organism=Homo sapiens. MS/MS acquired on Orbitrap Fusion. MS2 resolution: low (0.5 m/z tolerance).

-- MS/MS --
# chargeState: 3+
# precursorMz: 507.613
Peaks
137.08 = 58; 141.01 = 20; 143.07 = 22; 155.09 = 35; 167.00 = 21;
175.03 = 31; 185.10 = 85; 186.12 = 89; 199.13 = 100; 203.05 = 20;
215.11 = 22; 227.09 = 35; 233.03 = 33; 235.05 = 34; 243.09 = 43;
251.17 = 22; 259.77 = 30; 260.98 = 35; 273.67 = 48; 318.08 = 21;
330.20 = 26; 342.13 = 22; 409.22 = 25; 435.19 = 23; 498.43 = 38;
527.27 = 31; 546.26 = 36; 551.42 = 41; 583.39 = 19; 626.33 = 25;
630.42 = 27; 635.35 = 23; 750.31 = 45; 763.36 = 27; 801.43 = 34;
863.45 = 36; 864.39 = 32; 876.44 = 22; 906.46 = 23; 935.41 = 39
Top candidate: LLEMVATHVGSVEK[+8.0142], 0.99
Calculated mass: 1519.8160 Da
Intensity explained: 28%
Annotation: {"y1": 155.09, "y2++": 143.07, "y5": 527.27, "y6": 626.33, "y7": 763.36, "y9": 935.41, "y11++": 583.39, "b2": 227.09, "y1-H2O": 137.08, "a2": 199.13}